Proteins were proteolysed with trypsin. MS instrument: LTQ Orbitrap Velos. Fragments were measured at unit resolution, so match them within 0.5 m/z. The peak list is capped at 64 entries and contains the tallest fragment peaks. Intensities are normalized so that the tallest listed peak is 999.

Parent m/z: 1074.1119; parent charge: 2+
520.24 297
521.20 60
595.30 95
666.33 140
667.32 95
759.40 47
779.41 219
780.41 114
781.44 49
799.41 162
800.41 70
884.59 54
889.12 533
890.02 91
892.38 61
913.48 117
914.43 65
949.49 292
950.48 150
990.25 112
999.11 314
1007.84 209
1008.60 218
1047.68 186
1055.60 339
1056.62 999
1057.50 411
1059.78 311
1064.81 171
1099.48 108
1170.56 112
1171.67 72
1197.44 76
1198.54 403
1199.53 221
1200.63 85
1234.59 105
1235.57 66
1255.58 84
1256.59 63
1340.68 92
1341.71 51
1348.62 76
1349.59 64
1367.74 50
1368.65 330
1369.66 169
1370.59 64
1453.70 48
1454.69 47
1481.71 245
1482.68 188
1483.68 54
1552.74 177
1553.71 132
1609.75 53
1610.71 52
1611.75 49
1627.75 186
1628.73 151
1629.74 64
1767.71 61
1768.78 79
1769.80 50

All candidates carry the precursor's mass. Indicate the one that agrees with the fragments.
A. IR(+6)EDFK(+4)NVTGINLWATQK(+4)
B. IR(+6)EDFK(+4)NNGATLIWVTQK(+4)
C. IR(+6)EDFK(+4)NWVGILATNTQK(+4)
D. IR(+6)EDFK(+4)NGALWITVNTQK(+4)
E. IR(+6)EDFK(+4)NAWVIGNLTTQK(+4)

C: IR(+6)EDFK(+4)NWVGILATNTQK(+4). Matched b and y fragment ions: 11 for A, 13 for B, 21 for C, 13 for D and 12 for E.

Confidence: very high
Peak labels: {"b(9)": 1198.54, "b(11)": 1368.65, "b(17)^2+": 999.11, "b(4)": 520.24, "y(9)": 949.49, "b(12)": 1481.71, "b(9) 13C": 1199.53, "y(7)": 779.41, "y(17)-H2O^2+": 1008.60, "b(12) 13C": 1482.68, "y(14)": 1627.75, "b(13)": 1552.74, "b(11) 13C": 1369.66, "b(6)": 799.41, "y(14) 13C": 1628.73, "y(9) 13C": 950.48, "y(6)": 666.33, "b(13) 13C": 1553.71, "b(7)": 913.48, "y(7) 13C": 780.41, "a(9)": 1170.56, "b(8)": 1099.48, "y(11)": 1234.59, "y(5)": 595.30, "a(11)": 1340.68, "b(10)": 1255.58, "y(12)": 1348.62, "b(6) 13C": 800.41, "y(11) 13C": 1235.57, "b(7) 13C": 914.43, "y(12) 13C": 1349.59, "b(10) 13C": 1256.59, "y(8)": 892.38, "b(4) 13C": 521.20, "b(15)^2+": 884.59, "y(14)-H2O": 1609.75, "y(14)-H2O 13C": 1610.71, "a(12)": 1453.70}